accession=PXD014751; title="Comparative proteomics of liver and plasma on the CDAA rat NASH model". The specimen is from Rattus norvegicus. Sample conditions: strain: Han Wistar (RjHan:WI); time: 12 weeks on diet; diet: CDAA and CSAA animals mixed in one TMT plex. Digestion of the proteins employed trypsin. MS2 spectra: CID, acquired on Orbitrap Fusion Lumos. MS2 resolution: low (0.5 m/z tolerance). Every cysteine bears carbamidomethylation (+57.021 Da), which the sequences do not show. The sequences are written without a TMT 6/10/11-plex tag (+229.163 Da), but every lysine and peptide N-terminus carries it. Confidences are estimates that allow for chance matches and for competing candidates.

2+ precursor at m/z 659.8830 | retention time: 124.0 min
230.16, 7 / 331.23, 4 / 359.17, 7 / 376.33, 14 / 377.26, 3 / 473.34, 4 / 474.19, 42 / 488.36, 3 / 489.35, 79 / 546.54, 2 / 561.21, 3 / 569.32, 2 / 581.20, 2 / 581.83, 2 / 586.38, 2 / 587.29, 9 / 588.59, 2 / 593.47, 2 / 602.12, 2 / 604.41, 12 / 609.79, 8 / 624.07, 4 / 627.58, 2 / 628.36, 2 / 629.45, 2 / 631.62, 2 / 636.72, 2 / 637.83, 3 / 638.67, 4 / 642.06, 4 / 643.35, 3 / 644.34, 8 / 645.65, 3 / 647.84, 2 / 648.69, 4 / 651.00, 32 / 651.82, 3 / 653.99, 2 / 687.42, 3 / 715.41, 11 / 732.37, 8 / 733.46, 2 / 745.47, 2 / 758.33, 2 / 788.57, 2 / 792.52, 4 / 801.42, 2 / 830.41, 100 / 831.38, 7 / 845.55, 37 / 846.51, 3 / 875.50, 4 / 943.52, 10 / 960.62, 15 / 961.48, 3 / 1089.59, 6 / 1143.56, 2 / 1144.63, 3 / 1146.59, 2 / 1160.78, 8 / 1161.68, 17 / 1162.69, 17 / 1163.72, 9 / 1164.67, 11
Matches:
  EDLQDLK (very high, 99%)
Chemical formula: C52[13C]8H101N11[15N]2O19 | Intensity explained: 68% | Backbone bonds with an ion: 6 of 6 | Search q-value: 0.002 | Residues the ladder does not order: none
Fragment matches:
mz,ion
331.23,a1
376.33,y1
377.26,y1 iso1
474.19,b2
489.35,y2
569.32,b3-H2O
586.38,y3-H2O
587.29,b3
604.41,y3
651.00,p-H2O²⁺
687.42,a4
715.41,b4
732.37,y4
733.46,y4 iso1
830.41,b5
831.38,b5 iso1
845.55,y5
846.51,y5 iso1
943.52,b6
960.62,y6
961.48,y6 iso1